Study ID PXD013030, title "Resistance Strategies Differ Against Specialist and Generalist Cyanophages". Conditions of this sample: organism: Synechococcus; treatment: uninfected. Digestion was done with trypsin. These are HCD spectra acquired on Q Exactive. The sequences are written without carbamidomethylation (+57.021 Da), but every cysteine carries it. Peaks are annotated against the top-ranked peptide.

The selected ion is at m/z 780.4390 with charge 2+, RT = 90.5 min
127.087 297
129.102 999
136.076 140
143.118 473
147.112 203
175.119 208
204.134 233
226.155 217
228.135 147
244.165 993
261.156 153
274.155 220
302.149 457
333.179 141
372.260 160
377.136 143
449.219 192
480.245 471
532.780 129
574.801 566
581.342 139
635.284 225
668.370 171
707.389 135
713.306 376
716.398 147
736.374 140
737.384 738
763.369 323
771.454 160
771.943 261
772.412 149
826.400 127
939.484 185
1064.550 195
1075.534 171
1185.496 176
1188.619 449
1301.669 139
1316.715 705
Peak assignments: none
ID: no confident match